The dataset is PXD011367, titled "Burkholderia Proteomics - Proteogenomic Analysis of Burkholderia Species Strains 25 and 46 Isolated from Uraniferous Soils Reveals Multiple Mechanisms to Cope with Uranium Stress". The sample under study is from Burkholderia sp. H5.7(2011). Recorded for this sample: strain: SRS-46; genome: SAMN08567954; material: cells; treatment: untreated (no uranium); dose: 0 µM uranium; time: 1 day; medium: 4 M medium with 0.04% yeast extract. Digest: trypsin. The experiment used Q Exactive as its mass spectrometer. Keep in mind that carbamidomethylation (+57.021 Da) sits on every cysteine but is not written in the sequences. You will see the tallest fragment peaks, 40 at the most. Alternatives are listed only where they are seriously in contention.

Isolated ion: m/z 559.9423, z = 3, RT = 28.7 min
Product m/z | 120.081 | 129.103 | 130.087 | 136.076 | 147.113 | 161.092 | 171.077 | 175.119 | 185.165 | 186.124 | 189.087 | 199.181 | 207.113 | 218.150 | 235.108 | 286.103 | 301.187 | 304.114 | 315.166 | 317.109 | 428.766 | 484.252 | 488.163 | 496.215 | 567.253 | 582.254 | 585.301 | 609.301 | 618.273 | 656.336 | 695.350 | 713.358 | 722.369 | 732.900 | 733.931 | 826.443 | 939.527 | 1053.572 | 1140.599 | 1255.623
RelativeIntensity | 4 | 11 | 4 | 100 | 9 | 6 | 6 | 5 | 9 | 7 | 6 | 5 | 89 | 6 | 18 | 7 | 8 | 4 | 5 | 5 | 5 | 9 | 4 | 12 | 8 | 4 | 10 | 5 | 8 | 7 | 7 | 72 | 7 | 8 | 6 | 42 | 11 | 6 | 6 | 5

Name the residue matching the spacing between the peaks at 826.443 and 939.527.
Taking the difference yields 113.084, in agreement with leucine or isoleucine (L/I), residue mass 113.084.

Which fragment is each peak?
[(147.113, "y1 +K"), (218.150, "y2 +A"), (484.252, "y4 +HE"), (585.301, "y5 +T"), (656.336, "y6 +A"), (713.358, "y7 +G"), (826.443, "y8 +L"), (939.527, "y9 +L"), (1053.572, "y10 +N"), (1140.599, "y11 +S"), (1255.623, "y12 +D"), (235.108, "b2 +AY"), (129.103, "y1-H2O"), (130.087, "y1-NH3"), (695.350, "y7-H2O"), (207.113, "a2"), (161.092, "int(ST-CO)"), (171.077, "int(ST-H2O)"), (189.087, "int(ST)"), (286.103, "int(STD-H2O)"), (304.114, "int(STD)"), (315.166, "int(SNL)"), (317.109, "int(DSN)"), (136.076, "immonium Y")]

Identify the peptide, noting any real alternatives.
AYSTDSNLLGATHEAK (99%)

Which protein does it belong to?
Argininosuccinate synthase (argG, A0AA88Z341, Burkholderia cepacia), residues 190 to 205; the same sequence is also encoded elsewhere (other genes: 1).